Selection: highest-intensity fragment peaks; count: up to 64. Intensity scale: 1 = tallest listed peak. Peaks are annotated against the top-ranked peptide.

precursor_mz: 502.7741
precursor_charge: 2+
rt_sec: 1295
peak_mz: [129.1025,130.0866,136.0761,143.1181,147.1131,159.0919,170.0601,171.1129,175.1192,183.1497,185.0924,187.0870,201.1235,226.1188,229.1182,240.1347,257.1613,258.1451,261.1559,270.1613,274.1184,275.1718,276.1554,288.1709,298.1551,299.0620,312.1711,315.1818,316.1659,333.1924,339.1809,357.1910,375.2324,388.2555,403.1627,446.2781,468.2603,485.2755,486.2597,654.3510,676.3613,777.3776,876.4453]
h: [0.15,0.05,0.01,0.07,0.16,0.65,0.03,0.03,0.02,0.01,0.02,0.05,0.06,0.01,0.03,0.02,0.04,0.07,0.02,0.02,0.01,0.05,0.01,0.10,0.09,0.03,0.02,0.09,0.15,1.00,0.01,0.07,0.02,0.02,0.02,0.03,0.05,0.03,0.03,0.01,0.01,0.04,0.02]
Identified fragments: 147.1131 y1 +K, 276.1554 y2 +E, 777.3776 y6, 876.4453 y7 +V, 129.1025 y1-H2O, 130.0866 y1-NH3, 258.1451 y2-H2O, 486.2597 y4-H2O, 403.1627 SWE internal, 159.0919 W immonium
Suggested sequence: KVSWEVEK
Match confidence: 99%
Formula: C46H73N11O14
Precursor error: -0.2 ppm
Explained intensity: 35%
Observed mass: 1003.534 Da
Order not fixed by the main ion series: S3-V6

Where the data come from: Source species: Moorella thermoacetica ATCC 39073. Recorded for this sample: strain: ATCC 39073. The digesting enzyme was trypsin. Acquisition details: instrument Orbitrap Fusion Lumos, fragmentation HCD.